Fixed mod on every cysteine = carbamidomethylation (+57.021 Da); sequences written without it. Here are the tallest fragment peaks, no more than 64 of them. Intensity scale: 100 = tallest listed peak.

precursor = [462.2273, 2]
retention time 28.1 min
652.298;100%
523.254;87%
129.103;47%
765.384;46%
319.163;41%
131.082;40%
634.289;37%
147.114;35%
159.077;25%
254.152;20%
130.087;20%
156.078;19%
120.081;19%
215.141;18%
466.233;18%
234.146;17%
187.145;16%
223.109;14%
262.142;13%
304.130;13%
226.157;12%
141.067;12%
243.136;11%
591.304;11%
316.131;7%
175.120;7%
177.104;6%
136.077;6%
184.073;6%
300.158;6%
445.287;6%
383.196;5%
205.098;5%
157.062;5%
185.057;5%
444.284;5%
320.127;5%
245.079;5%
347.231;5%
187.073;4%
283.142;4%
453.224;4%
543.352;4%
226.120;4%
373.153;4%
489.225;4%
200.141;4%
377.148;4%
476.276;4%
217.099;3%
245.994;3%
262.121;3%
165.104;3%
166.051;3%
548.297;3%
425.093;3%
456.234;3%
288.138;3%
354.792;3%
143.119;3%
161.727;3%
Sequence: GTIEGFGDK
Match confidence: 99%
Mods: none | Precursor mass error: +0.5 ppm | Source protein: DNA topoisomerase 2 (LOC113498195, A0A7E5W079) | Residues: 901-909 | Taxon: Trichoplusia ni | Precursor neutral mass: 922.440 Da
Peak annotations:
652.298;100% [y6]
523.254;87% [y5]
129.103;47% [y1-18]
765.384;46% [y7]
319.163;41% [y3]
131.082;40% [a2]
634.289;37% [y6-18]
147.114;35% [y1]
159.077;25% [b2]
254.152;20% [b3-18]
130.087;20% [y1-17]
156.078;19% [n/a]
120.081;19% [F immonium]
215.141;18% [int TI]
466.233;18% [y4]
234.146;17% [n/a]
187.145;16% [int TI-28]
223.109;14% [n/a]
262.142;13% [y2]
304.130;13% [n/a]
226.157;12% [n/a]
141.067;12% [b2-18]
243.136;11% [int IE]
591.304;11% [n/a]
316.131;7% [n/a]
175.120;7% [n/a]
177.104;6% [int GF-28]
136.077;6% [n/a]
184.073;6% [n/a]
300.158;6% [int IEG]
445.287;6% [n/a]
383.196;5% [y7^2]
205.098;5% [int GF]
157.062;5% [n/a]
185.057;5% [n/a]
444.284;5% [n/a]
320.127;5% [int FGD]
245.079;5% [n/a]
347.231;5% [n/a]
187.073;4% [int EG]
283.142;4% [n/a]
453.224;4% [precursor-18^2]
543.352;4% [n/a]
226.120;4% [n/a]
373.153;4% [n/a]
489.225;4% [n/a]
200.141;4% [n/a]
377.148;4% [int GFGD]
476.276;4% [n/a]
217.099;3% [n/a]
245.994;3% [n/a]
262.121;3% [int GFG]
165.104;3% [n/a]
166.051;3% [n/a]
548.297;3% [n/a]
425.093;3% [n/a]
456.234;3% [n/a]
288.138;3% [n/a]
354.792;3% [n/a]
143.119;3% [n/a]
161.727;3% [n/a]

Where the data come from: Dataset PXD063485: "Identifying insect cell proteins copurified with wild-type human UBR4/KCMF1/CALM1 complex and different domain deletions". The sample was prepared from Trichoplusia ni. Experimental condition: strain: High Five cells; material: purified recombinant human UBR4/KCMF1/CALM1 complex with copurified insect proteins; extract: HisTrap affinity and size-exclusion purification. Protein cleavage by trypsin. MS2 spectra: HCD, acquired on Orbitrap Exploris 480.